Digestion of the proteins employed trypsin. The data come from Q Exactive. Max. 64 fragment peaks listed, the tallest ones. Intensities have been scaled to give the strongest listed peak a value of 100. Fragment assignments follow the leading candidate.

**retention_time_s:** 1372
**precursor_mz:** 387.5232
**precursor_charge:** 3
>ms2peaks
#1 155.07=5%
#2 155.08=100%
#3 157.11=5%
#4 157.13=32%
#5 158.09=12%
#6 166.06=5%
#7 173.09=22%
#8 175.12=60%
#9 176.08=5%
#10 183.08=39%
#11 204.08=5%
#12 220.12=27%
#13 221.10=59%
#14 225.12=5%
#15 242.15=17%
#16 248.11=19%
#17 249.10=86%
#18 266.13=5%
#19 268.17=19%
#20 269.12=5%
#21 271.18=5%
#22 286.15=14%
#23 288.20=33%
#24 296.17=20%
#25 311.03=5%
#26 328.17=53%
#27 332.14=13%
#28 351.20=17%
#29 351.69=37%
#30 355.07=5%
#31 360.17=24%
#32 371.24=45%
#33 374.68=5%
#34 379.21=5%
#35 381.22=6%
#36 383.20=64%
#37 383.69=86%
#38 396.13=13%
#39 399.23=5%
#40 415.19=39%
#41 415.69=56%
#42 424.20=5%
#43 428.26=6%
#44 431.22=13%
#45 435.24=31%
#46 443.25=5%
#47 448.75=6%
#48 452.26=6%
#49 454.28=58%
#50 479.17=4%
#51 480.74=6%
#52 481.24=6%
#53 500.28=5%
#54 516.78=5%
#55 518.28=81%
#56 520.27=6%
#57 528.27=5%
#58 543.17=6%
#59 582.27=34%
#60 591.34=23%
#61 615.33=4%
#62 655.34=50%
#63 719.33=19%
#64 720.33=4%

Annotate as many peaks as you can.
175.12 = y1 | 288.20 = y2 | 435.24 = y3 | 582.27 = y4 | 719.33 = y5 | 360.17 = y5++ | 424.20 = y6++ | 480.74 = y7++ | 157.11 = y1-H2O | 158.09 = y1-NH3 | 271.18 = y2-NH3 | 371.24 = y3-CH4SO | 518.28 = y4-CH4SO | 655.34 = y5-CH4SO | 328.17 = y5-CH4SO++ | 415.69 = y6-NH3++ | 448.75 = y7-CH4SO++ | 183.08 = b2-H2O | 173.09 = a2 | 379.21 = int(IQH) | 481.24 = y7++ isotope

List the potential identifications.
EAIQHM[Oxidation]M[Oxidation]IR
Conf.: 0.99

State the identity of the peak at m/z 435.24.
m/z 435.24 represents y3, namely the last 3 residues (MIR), charge 1+.

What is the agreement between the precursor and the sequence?
Calc. m/z 387.5232, error 0.0 ppm.

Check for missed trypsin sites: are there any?
The peptide contains none.

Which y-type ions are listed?
y1, y2, y3, y4, y5, y6 and y7.